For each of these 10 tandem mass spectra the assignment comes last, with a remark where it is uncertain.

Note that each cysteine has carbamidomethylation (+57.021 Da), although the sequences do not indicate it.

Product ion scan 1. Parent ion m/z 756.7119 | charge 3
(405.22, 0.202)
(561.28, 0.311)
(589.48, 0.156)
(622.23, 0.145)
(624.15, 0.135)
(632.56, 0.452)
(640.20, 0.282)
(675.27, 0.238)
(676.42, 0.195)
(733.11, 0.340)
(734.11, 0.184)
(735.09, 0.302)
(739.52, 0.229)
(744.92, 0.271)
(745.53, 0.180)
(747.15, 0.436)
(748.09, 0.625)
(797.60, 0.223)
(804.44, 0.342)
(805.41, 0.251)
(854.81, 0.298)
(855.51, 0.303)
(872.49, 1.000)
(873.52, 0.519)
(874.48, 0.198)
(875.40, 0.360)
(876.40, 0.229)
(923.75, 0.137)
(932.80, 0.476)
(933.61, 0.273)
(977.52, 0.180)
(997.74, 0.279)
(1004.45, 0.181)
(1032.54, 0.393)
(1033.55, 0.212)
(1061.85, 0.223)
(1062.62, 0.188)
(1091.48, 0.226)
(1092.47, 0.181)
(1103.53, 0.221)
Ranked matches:
- EVKPVGPDLELSEAENGVEEK (90%)
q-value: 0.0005; Observed mass: 2267.114 Da
Matched peaks:
y3: 405.22
y5: 561.28
y6: 675.27
y7: 804.44
y8: 875.40
y9: 1004.45
y10: 1091.48
b11++: 589.48
b14++: 733.11
b15++: 797.60
b16++: 854.81
b18++: 932.80
y8 13C: 876.40
y10 13C: 1092.47

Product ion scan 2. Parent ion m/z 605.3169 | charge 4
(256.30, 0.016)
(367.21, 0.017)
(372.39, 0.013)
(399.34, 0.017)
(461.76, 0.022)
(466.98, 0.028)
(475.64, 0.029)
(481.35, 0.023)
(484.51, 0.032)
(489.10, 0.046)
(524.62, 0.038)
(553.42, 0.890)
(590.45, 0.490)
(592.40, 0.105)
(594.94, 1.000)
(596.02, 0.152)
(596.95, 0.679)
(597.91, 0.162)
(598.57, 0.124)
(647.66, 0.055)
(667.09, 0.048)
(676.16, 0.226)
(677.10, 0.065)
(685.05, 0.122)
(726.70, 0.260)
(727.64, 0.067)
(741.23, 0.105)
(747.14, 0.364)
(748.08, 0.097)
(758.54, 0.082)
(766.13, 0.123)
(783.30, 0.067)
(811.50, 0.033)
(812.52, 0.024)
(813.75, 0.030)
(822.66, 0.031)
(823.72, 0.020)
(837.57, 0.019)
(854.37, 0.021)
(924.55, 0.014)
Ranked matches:
- EKEAQPLEAEAPGVDLGILPEGR (90%)
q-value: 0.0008; Observed mass: 2417.238 Da
Matched peaks:
y7: 741.23
y8: 854.37
y15++: 747.14
b11++: 598.57
b13++: 676.16

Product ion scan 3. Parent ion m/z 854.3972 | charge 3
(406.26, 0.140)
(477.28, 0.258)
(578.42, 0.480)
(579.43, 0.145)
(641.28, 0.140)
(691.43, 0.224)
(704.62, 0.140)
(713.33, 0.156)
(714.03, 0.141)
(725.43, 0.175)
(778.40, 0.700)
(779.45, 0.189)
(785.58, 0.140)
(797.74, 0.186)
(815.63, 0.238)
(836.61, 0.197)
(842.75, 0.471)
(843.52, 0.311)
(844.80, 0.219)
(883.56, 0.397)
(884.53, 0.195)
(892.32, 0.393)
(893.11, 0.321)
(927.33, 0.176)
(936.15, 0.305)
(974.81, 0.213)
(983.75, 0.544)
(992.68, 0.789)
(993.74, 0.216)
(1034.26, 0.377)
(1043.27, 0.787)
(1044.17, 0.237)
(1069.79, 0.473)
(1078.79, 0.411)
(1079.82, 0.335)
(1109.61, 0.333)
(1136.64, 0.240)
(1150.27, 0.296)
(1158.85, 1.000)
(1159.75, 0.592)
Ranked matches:
- QFSITCKQDSTWTSAEDKCIR (90%)
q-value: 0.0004; Observed mass: 2560.170 Da
Matched peaks:
y5: 691.43
y17++: 1043.27
b16++: 936.15

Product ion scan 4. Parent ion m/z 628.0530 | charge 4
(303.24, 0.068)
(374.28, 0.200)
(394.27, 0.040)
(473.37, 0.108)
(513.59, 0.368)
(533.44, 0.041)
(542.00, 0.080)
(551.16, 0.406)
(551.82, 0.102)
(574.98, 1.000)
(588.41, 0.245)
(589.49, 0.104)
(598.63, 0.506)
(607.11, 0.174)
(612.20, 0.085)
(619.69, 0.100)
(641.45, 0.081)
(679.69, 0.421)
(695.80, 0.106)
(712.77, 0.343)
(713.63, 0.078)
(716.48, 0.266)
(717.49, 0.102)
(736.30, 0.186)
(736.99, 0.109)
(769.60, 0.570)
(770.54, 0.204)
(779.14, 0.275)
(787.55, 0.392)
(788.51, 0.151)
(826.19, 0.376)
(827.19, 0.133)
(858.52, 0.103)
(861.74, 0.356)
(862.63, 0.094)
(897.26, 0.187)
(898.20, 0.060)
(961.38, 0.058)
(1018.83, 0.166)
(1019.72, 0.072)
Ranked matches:
- AAMQGRTECVRALMM[Oxidation]AGADVQAR (75%)
- AAMQGRTECVRALM[Oxidation]MAGADVQAR (10%)
Observed mass: 2508.183 Da
Matched peaks (best match):
y3: 374.28
y4: 473.37
y5: 588.41
y8: 787.55
y8++: 394.27
y10++: 533.44
b15++: 861.74
b15+++: 574.98
b18++: 961.38
b19+++: 679.69
b20+++: 712.77
y16+++ or b16+++: 598.63
y6-H2O or b18+++: 641.45
y7 or b7: 716.48
y5 13C: 589.49

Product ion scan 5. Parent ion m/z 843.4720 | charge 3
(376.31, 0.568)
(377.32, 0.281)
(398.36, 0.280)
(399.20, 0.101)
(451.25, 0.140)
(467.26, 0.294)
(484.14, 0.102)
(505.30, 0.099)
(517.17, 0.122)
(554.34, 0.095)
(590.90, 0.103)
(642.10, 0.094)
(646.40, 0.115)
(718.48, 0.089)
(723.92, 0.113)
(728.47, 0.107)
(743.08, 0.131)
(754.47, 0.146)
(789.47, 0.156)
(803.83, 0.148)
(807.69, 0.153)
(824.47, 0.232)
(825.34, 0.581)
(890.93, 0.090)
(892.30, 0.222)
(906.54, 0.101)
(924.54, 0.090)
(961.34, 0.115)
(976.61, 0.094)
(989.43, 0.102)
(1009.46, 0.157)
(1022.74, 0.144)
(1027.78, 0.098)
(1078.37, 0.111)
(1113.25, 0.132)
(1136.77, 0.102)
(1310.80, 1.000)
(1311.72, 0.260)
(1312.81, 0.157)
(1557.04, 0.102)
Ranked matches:
- VIGKLIQCLFGPLQTGPSSTGAKR (90%)
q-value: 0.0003; Observed mass: 2527.394 Da
Matched peaks:
y10: 961.34
y19++: 1009.46
b4: 398.36
b21++: 1078.37
b4 13C: 399.20

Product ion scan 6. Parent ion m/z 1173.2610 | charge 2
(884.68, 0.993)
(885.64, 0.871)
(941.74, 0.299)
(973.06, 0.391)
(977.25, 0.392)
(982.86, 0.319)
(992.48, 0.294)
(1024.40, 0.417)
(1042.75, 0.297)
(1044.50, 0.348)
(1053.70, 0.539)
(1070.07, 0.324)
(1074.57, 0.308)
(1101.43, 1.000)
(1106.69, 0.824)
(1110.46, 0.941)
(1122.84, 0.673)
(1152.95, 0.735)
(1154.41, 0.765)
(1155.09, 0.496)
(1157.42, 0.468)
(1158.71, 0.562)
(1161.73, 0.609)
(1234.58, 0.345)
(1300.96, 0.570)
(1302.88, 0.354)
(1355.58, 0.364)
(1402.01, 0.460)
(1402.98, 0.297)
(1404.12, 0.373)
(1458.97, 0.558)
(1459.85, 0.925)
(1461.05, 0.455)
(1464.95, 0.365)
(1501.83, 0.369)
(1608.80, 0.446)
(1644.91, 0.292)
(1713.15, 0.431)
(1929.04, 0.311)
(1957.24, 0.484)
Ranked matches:
- LLWVLLLATIVGLLLQRLAAR (60%)
Observed mass: 2344.507 Da
Matched peaks:
y9: 1053.70
y10: 1110.46

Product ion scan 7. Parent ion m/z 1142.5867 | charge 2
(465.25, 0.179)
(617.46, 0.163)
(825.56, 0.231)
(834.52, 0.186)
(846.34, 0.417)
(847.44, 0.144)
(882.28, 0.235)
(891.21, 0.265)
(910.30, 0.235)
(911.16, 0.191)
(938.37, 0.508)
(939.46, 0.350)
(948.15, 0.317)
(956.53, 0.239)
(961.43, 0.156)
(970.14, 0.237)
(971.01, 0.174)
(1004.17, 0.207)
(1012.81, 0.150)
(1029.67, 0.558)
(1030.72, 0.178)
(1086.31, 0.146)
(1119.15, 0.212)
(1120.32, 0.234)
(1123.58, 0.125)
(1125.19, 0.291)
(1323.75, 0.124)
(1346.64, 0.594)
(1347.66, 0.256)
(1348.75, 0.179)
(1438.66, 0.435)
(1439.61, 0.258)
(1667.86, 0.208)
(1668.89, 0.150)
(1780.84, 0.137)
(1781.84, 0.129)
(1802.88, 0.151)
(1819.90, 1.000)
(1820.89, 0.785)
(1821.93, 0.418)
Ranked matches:
- EDKWVWTRMNPSGVKPTPR (60%)
Observed mass: 2283.159 Da
Matched peaks:
y9: 938.37
b10: 1346.64
y16++ or b16++: 956.53
y9 13C: 939.46
b10 13C: 1347.66

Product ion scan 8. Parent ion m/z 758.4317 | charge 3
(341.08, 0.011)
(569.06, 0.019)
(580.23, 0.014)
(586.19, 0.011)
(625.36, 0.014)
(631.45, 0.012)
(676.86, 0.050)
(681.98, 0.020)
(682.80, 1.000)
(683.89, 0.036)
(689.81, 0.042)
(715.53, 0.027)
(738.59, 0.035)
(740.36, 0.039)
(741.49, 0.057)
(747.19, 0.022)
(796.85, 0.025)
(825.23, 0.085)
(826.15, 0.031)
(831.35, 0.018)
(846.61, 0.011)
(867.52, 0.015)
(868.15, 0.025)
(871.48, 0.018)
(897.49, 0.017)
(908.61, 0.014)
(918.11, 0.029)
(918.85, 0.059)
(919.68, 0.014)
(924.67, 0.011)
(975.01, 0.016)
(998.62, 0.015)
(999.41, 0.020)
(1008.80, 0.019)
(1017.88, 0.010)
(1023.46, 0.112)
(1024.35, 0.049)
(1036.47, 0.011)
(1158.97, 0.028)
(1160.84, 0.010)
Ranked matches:
- INGALNITLNLVKQNLQNHR (90%)
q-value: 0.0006; Observed mass: 2272.273 Da
Matched peaks:
y18++: 1023.46
b14++: 747.19

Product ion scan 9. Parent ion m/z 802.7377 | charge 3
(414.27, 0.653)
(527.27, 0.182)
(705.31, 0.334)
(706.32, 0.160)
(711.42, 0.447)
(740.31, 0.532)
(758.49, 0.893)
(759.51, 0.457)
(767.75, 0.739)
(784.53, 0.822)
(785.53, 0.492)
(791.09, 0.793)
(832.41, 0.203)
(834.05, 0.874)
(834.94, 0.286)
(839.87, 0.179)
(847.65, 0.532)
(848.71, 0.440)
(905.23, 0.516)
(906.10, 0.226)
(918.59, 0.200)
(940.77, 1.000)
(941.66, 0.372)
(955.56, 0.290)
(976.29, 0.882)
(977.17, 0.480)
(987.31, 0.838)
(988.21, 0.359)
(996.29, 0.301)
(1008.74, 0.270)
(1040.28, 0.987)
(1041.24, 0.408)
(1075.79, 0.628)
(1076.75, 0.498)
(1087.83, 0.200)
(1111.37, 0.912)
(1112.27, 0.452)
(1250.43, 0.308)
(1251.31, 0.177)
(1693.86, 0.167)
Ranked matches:
- GQAAQAALQELFDIQMPGHAPGR (90%)
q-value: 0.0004; Observed mass: 2405.191 Da
Matched peaks:
y14++: 784.53
y16++: 905.23
y17++: 940.77
y18++: 976.29
y19++: 1040.28
y20++: 1075.79
y21++: 1111.37
b6: 527.27
b8: 711.42
b21++: 1087.83
y15-NH3++ or y15-H2O++: 839.87

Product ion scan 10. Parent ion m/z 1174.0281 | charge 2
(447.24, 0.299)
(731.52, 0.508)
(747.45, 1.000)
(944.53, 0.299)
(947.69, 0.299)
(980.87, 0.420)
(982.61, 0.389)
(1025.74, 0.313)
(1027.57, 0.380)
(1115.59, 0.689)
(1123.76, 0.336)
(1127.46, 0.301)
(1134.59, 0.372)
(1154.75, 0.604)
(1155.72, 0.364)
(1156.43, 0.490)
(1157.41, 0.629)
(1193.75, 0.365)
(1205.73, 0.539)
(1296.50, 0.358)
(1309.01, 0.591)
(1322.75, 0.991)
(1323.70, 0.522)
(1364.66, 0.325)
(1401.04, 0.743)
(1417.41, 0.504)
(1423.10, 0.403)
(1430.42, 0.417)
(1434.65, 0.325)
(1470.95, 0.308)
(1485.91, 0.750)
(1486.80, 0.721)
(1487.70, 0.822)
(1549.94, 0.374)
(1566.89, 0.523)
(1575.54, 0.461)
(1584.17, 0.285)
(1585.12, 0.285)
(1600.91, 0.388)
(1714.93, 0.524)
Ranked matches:
- DLEEEFVYEDMEALCSVLR (90%)
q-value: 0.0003; Observed mass: 2346.042 Da
Matched peaks:
y6: 747.45
y8: 947.69
y10: 1193.75
y11: 1322.75
y12: 1485.91
b8: 1025.74
b9: 1154.75
b13: 1600.91
b9 13C: 1155.72
y11 13C: 1323.70
y12 13C: 1486.80

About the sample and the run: Organisms in this study: Homo sapiens and Mus musculus. The protein sample was treated with trypsin for digestion. MS2 resolution: low (0.5 m/z tolerance).